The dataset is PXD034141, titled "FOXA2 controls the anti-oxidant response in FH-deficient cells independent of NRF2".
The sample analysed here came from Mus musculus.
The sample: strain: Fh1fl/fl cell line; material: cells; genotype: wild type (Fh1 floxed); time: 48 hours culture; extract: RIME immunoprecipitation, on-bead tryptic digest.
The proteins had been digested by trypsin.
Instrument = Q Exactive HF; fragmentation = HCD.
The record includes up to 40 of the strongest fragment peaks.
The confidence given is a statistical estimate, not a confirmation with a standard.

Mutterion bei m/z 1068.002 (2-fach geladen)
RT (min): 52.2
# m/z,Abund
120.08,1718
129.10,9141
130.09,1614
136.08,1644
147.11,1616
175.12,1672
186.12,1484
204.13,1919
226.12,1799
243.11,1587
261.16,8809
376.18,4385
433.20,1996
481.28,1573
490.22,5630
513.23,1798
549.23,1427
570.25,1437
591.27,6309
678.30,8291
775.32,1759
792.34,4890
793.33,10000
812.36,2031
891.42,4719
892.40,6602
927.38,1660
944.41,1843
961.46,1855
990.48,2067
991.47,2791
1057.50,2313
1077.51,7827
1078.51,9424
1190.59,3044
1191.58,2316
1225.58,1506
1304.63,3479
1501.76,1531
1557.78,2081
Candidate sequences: {"LSGDGM[Oxidation]GPVNISVVNSTGGN[Deamidated]GGK at M+1": 0.90}
Modified residues: oxidation on M6 and deamidation on N20
Theoretical neutral mass: 2133.0008 Da
Bonds covered: 15 of 22
Protein's organism: Mus musculus
Precursor neutral mass: 2133.989 Da (M+1 peak)
Annotated peaks: y1-H2O 129.10 | y1-NH3 130.09 | y1 147.11 | y2-H2O 186.12 | y2 204.13 | y3 261.16 | y4 376.18 | y5 433.20 | y6 490.22 | b6-CH4SO 513.23 | b7-CH4SO 570.25 | y7 591.27 | y8 678.30 | y9-NH3 775.32 | y9 792.34 | b9-H2O 812.36 | y10 891.42 | b10-NH3 927.38 | b10 944.41 | y11 990.48 | b11 1057.50 | y12 1077.51 | y12 isotope 1078.51 | y13 1190.59 | b13-H2O 1225.58 | y14 1304.63 | y17 1557.78